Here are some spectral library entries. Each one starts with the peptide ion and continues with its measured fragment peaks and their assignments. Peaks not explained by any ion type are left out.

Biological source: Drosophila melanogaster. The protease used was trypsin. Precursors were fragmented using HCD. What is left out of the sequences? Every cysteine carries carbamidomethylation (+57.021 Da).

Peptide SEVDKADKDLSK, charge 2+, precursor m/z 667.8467
- 129.103 (68) "y1-H2O"
- 130.087 (14) "y1-NH3"
- 147.113 (38) "y1"
- 189.088 (32) "a2"
- 216.135 (14) "y2-H2O"
- 217.083 (100) "b2"
- 234.145 (46) "y2"
- 244.129 (10) "int DK"
- 316.152 (10) "b3"
- 347.230 (29) "y3"
- 431.181 (10) "b4"
- 462.257 (16) "y4"
- 510.274 (9) "y9++"
- 559.807 (12) "y10++"
- 590.354 (20) "y5"
- 630.311 (17) "b6"
- 658.841 (14) "prec-H2O++"
- 705.380 (24) "y6"
- 745.338 (18) "b7"
- 776.417 (49) "y7"
- 873.431 (14) "b8"
- 904.517 (40) "y8"
- 1019.545 (39) "y9"
- 1101.542 (24) "b10"
- 1118.619 (11) "y10"
Confidence in the match: firm, 99%

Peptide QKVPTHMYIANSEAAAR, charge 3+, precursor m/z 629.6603
- 101.072 (18) "a1"
- 110.072 (71) "imm. H"
- 136.076 (31) "imm. Y"
- 175.120 (84) "y1"
- 240.134 (26) "b2-NH3"
- 257.160 (14) "b2"
- 272.125 (21) "int EAA"
- 339.203 (28) "b3-NH3"
- 388.232 (28) "y4"
- 517.276 (21) "y5"
- 604.307 (42) "y6"
- 673.387 (14) "b6-H2O"
- 718.351 (69) "y7"
- 777.382 (15) "b14-NH3++"
- 789.388 (100) "y8"
- 902.465 (40) "y9"
- 1065.536 (68) "y10"
- 1196.570 (36) "y11"
Confidence in the match: firm, 99%

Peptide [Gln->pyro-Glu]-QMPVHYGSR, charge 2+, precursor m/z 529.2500
- 110.072 (54) "imm. H"
- 112.088 (6) "imm. R-NH3"
- 136.076 (9) "imm. Y"
- 175.120 (29) "y1"
- 215.086 (6) "a2"
- 310.152 (43) "y5++"
- 319.174 (40) "y3"
- 340.134 (22) "b3"
- 408.213 (29) "y7++"
- 482.238 (82) "y4"
- 548.268 (18) "a5"
- 576.262 (20) "b5"
- 619.297 (100) "y5"
- 718.366 (30) "y6"
- 815.420 (24) "y7"
Confidence in the match: firm, 99%

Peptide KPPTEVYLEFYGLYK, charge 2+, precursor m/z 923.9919
- 120.081 (67) "imm. F"
- 129.103 (100) "y1-H2O"
- 130.087 (21) "y1-NH3"
- 136.076 (71) "imm. Y"
- 143.119 (13) "int GL-CO"
- 147.113 (30) "y1"
- 171.114 (13) "int GL"
- 208.146 (17) "b2-H2O"
- 209.129 (9) "b2-NH3"
- 226.155 (31) "b2"
- 243.135 (9) "int LE"
- 310.141 (9) "int PTE-H2O"
- 310.178 (47) "y2"
- 328.152 (11) "int PTE"
- 423.261 (8) "y3"
- 425.205 (16) "int PPTE"
- 427.219 (9) "int PTEV"
- 480.284 (16) "y4"
- 524.273 (14) "int PPTEV"
- 643.344 (15) "y5"
- 652.368 (9) "b6"
- 687.337 (10) "int PPTEVY"
- 790.415 (12) "y6"
- 859.940 (64) "y14++"
- 915.482 (10) "prec-NH3++"
- 1032.542 (16) "y8"
- 1057.556 (12) "b9"
- 1195.603 (22) "y9"
- 1204.623 (11) "b10"
- 1424.710 (17) "b12"
- 1524.765 (10) "y12"
- 1537.809 (12) "b13"
- 1621.830 (39) "y13"
Confidence in the match: firm, 99%

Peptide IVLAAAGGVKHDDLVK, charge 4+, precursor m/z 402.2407
- 110.072 (5) "imm. H"
- 129.103 (45) "y1-H2O"
- 130.087 (25) "y1-NH3"
- 147.113 (43) "y1"
- 185.166 (100) "a2"
- 213.161 (36) "b2"
- 228.171 (5) "y2-H2O"
- 246.183 (14) "y2"
- 256.167 (11) "int LAA"
- 284.198 (5) "int VLA"
- 355.235 (5) "int VLAA"
- 359.267 (10) "y3"
- 474.293 (6) "y4"
- 534.299 (14) "y10++"
- 569.817 (18) "y11++"
- 589.322 (8) "y5"
- 605.336 (29) "y12++"
- 640.854 (28) "y13++"
- 708.370 (7) "y6-H2O"
- 726.381 (20) "y6"
- 854.477 (13) "y7"
- 1067.590 (8) "y10"
Confidence in the match: firm, 99%